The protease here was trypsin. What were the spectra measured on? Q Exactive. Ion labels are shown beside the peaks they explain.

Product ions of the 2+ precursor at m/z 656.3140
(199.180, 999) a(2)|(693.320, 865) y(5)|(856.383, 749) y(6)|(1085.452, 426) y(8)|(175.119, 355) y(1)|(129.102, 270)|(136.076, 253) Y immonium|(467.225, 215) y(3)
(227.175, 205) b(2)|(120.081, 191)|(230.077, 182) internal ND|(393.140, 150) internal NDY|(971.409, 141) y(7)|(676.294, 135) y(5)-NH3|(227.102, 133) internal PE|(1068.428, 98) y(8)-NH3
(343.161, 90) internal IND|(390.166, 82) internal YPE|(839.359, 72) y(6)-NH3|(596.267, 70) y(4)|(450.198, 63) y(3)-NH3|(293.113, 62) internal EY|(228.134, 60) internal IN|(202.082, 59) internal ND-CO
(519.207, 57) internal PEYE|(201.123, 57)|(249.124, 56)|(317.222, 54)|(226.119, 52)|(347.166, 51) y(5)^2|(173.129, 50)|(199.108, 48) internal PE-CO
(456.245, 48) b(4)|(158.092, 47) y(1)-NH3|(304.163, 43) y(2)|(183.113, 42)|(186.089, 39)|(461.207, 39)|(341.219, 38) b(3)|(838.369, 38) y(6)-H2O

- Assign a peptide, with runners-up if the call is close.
  LINDYPEYER (0.99)

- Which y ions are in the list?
  y1, y2, y3, y4, y5, y6, y7 and y8.